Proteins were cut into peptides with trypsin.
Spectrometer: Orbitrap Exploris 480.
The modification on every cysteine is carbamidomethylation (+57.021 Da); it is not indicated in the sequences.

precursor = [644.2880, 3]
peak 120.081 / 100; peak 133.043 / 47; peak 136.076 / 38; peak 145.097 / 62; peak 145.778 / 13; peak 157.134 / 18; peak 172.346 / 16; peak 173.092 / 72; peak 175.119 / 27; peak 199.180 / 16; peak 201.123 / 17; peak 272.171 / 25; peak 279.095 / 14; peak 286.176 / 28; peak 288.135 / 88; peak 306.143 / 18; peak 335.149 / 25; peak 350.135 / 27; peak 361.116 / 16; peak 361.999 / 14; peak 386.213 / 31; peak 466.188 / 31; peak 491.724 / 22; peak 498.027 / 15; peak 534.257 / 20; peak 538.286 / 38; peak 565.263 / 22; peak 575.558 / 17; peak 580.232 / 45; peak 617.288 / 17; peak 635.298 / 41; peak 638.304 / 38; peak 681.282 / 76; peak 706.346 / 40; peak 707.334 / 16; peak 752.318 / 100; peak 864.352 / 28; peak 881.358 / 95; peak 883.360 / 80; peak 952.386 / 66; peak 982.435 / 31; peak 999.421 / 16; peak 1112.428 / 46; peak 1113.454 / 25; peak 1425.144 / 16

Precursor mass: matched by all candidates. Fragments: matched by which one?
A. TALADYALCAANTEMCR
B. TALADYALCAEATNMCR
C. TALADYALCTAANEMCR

B: TALADYALCAEATNMCR. The number of matched b and y ions is 10 for A, 13 for B and 9 for C.

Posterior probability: 99%
Fragment matches: imm C(cam) 133.043, imm Y 136.076, a2 145.097, b2 173.092, y1 175.119, b3 286.176, y2 335.149, int(ADY) 350.135, int(CAE) 361.116, y3 466.188, y4 580.232, b6-H2O 617.288, b6 635.298, y5 681.282, b7 706.346, y6 752.318, y7 881.358, y8 952.386, y9 1112.428